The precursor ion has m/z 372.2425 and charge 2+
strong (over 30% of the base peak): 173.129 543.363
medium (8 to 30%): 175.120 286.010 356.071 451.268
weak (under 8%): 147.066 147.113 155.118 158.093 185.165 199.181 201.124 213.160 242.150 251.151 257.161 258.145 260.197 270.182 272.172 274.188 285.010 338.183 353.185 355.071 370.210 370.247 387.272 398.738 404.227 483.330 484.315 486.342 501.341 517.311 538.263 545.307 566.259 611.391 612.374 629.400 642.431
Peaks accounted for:
mz,ion
175.120,y1 +R
274.188,y2 +V
387.272,y3 +I
486.342,y4 +V
543.363,y5 +G
642.431,y6 +V
201.124,b2 +TV
258.145,b3 +G
158.093,y1-NH3
257.161,y2-NH3
370.247,y3-NH3
173.129,a2
185.165,internal-VI-CO
213.160,internal-VI
270.182,internal-GVI
Top hit: TVGVIVR
Match confidence: firm
Mods: none | Share of listed intensity explained: 68% | Bonds covered: 6 of 6 | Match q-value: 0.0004 | Protein match: Transcription elongation factor SPT5 (Supt5h, O55201) | Position in protein: 544-550 | Residues the ladder does not order: none

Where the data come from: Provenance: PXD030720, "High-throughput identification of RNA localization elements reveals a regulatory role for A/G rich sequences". The origin of the sample is Mus musculus. Conditions of this sample: material: RNA pull-down eluate from differentiated neuronal cell lysate; extract: desthiobiotinylated RNA affinity purification. The sample was digested using trypsin. MS/MS acquired on Q Exactive HF. Processing: isotope clusters collapsed and converted to charge 1; other peaks left as measured.